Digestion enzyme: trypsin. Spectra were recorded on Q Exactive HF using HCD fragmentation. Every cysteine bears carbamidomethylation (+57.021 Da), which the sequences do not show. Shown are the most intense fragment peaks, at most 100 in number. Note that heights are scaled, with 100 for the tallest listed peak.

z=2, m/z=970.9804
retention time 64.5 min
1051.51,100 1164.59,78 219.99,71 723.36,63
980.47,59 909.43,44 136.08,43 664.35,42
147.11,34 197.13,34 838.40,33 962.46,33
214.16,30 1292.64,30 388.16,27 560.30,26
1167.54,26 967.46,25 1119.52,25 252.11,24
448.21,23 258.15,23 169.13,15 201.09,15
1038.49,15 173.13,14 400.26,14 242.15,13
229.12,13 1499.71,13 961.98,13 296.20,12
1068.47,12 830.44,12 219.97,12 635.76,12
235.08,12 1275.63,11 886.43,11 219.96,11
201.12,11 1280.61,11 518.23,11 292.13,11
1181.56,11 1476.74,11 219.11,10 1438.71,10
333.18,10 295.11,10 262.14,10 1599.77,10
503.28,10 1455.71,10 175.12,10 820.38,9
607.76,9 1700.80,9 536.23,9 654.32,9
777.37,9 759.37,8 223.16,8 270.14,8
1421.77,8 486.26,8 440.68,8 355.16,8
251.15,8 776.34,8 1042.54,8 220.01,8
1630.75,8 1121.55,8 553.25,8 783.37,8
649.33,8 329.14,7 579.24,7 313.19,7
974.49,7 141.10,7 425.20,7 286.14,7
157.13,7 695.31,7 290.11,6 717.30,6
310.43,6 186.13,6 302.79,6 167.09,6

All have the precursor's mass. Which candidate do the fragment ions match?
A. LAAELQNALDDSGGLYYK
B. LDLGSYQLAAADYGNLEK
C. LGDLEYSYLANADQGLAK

B fits best.

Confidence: secure
Interpreted peaks: 147.11 = y1, 503.28 = y4, 560.30 = y5, 723.36 = y6, 838.40 = y7, 909.43 = y8, 980.47 = y9, 1051.51 = y10, 1164.59 = y11, 1292.64 = y12, 1455.71 = y13, 1599.77 = y15, 229.12 = b2, 486.26 = b5, 649.33 = b6, 777.37 = b7, 1438.71 = b14, 258.15 = y2-H2O, 820.38 = y7-H2O, 1275.63 = y12-NH3, 759.37 = b7-H2O, 201.12 = a2, 961.98 = precursor-H2O^2+, 962.46 = precursor-NH3^2+, 214.16 = int QL-CO, 242.15 = int QL, 286.14 = int DLG, 292.13 = int YQ, 313.19 = int QLA, 136.08 = immonium Y